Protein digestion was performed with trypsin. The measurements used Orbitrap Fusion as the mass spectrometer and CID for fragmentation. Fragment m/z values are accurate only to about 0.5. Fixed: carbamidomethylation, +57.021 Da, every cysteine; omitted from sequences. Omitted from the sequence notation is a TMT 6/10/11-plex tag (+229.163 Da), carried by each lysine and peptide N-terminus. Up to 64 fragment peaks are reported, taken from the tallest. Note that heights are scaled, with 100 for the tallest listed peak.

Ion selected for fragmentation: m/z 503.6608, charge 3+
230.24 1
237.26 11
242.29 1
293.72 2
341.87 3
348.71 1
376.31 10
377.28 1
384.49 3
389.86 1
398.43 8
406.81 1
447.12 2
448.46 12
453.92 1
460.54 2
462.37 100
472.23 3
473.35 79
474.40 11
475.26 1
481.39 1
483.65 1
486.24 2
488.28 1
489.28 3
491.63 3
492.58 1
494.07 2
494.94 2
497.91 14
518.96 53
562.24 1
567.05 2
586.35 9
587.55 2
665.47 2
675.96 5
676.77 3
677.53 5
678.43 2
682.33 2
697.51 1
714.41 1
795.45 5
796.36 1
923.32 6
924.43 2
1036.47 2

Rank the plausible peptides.
RGAPALQLPK
Est. probability: 0.99
Other candidates: n/a

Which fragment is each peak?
{"376.31": "y1", "473.35": "y2", "237.26": "y2++", "586.35": "y3", "682.33": "b5", "341.87": "b5++", "795.45": "b6", "398.43": "b6++", "923.32": "b7", "462.37": "b7++", "1036.47": "b8", "518.96": "b8++", "489.28": "y7-H2O++", "486.24": "a3", "497.91": "precursor-H2O+++", "377.28": "y1 isotope", "474.40": "y2 isotope", "796.36": "b6 isotope", "924.43": "b7 isotope"}

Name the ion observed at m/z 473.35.
The ion at m/z 473.35 is y2, corresponding to the last 2 residues (PK), charge 1+.

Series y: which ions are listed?
y1, y2 and y3.

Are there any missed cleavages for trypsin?
It contains 1, located after R1.

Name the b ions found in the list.
b5, b6, b7 and b8.